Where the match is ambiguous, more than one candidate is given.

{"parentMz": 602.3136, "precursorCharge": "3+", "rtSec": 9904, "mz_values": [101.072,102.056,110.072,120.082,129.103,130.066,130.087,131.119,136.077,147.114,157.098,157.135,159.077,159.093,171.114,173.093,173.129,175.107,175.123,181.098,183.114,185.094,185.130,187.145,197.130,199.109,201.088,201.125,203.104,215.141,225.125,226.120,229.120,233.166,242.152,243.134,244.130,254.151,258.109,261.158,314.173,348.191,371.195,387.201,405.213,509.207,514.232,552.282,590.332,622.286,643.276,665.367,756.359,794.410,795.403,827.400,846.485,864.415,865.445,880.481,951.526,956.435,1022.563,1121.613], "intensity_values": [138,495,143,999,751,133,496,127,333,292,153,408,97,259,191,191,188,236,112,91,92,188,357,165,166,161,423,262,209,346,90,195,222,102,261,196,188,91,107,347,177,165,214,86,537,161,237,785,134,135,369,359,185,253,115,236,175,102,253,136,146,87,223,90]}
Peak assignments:
m/z 147.11: y1
m/z 261.16: y2
m/z 348.19: y3
m/z 405.21: y4
m/z 552.28: y5
m/z 665.37: y6
m/z 794.41: y7
m/z 865.45: y8
m/z 185.13: b2
m/z 827.40: b7
m/z 129.10: y1-H2O
m/z 130.09: y1-NH3
m/z 244.13: y2-NH3
m/z 387.20: y4-H2O
m/z 157.14: a2
m/z 314.17: ELA internal
m/z 514.23: PTWE internal
m/z 643.28: PTWEE internal
m/z 756.36: PTWEEL internal
m/z 102.06: immonium E
m/z 120.08: immonium F
m/z 159.09: immonium W
Possible peptides:
#1 LAPTWEELAEIFGSNK (firm, 99%)
PTMs: none
Formula: C83H125N19O26
Precursor mass error: +8.1 ppm
Explained intensity: 54%
From protein: protein disulfide-isomerase (PDI1, A0A1D8PR99)
Measured neutral mass: 1803.919 Da
Residues the ladder does not order: L1-A2, P3-E7

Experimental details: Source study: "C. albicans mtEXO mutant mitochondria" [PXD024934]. organism=Candida albicans. The study examines how loss of the main mitochondrial RNA-degrading complex (mtEXO) changes the mitochondrial proteome of Candida albicans. Proteins from mitochondria isolated from mutant and control strains were compared by LC-MS/MS. Recorded for this sample: material: isolated mitochondria; extract: FASP trypsin digest. The protease here was trypsin. Fragmentation was carried out by HCD, with LTQ Orbitrap Elite as the instrument.